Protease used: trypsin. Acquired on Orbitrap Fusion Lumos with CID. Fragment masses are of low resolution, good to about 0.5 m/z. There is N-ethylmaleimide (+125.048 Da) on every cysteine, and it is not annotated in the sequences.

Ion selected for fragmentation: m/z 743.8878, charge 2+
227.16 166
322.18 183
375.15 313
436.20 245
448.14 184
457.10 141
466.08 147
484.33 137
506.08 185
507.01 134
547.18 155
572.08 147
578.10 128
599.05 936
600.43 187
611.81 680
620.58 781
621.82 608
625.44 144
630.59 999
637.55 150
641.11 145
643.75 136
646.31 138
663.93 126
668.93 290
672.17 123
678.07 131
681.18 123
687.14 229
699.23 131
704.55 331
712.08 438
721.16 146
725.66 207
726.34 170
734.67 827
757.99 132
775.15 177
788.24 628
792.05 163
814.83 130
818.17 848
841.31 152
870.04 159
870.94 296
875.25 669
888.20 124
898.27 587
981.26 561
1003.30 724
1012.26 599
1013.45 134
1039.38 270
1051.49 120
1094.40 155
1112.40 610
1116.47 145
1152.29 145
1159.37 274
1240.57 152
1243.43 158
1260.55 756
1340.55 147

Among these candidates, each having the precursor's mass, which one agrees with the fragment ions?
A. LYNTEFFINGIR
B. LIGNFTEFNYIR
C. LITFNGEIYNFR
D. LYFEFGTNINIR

Answer: C
Matched b and y fragment ions: 2 for A, 8 for B, 17 for C and 1 for D.

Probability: 99%
Fragment assignments: 227.16 (b2+), 322.18 (y2+), 436.20 (y3+), 457.10 (b4-H2O+), 572.08 (b5-NH3+), 599.05 (y4+), 630.59 (y10++), 646.31 (b6+), 687.14 (y11++), 712.08 (y5+), 734.67 (precursor-H2O++), 775.15 (b7+), 841.31 (y6+), 888.20 (b8+), 898.27 (y7+), 1012.26 (y8+), 1013.45 (y8+ iso1), 1051.49 (b9+), 1159.37 (y9+), 1243.43 (y10-NH3+), 1260.55 (y10+)